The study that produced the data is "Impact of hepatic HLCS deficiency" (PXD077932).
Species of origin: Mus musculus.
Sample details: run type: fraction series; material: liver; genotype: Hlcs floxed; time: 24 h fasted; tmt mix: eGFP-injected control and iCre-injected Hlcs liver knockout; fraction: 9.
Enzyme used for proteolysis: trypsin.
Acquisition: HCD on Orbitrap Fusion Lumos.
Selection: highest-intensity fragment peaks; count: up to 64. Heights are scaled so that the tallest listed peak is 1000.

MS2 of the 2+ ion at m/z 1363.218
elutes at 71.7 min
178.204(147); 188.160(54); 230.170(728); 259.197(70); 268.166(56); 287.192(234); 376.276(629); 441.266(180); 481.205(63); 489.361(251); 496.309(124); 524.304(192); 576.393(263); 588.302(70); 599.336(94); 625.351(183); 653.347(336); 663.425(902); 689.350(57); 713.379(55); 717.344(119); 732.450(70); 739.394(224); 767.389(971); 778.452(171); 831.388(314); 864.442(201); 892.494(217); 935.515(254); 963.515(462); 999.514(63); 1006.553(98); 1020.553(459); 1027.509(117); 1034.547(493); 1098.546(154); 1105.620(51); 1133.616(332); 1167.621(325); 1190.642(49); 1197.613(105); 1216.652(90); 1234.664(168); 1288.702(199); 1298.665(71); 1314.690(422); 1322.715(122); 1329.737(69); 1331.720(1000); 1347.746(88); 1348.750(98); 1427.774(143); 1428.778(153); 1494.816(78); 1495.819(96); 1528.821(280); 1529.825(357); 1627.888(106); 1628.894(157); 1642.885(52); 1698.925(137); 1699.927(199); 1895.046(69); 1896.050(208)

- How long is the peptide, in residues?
  22 residues long.

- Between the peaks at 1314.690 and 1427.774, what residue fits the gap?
  The step is 113.084; leucine or isoleucine (L/I) has residue mass 113.084 and matches it.

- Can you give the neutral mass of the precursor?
  Taking the proton mass 1.00728 off the m/z and then multiplying by 2 gives 2724.421 Da.

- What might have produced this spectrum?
    [TMT6plex]-GPGM[Oxidation]ENPVAVTIFFGANDSSLK[TMT6plex]	0.99

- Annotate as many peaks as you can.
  {"y1": 376.28, "y2": 489.36, "y3": 576.39, "y4": 663.43, "y5": 778.45, "y6": 892.49, "y8": 1020.55, "y9": 1167.62, "y10": 1314.69, "y11": 1427.77, "y12": 1528.82, "y13": 1627.89, "y14": 1698.93, "y16": 1895.05, "b1": 287.19, "b3": 441.27, "b4": 588.30, "b5": 717.34, "b6": 831.39, "b8": 1027.51, "b9": 1098.55, "b10": 1197.61, "b11": 1298.67, "b4-CH4SO": 524.30, "b5-CH4SO": 653.35, "b6-CH4SO": 767.39, "b7-CH4SO": 864.44, "b8-CH4SO": 963.52, "b9-CH4SO": 1034.55, "b10-CH4SO": 1133.62, "b11-CH4SO": 1234.66, "b12-CH4SO": 1347.75, "b13-CH4SO": 1494.82, "a1": 259.20, "a5": 689.35, "a8": 999.51, "int. PVA": 268.17, "intact tag": 230.17, "b12-CH4SO 13C": 1348.75, "y11 13C": 1428.78, "b13-CH4SO 13C": 1495.82, "y12 13C": 1529.83, "y13 13C": 1628.89, "y14 13C": 1699.93}

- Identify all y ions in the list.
  y1, y2, y3, y4, y5, y6, y8, y9, y10, y11, y12, y13, y14 and y16.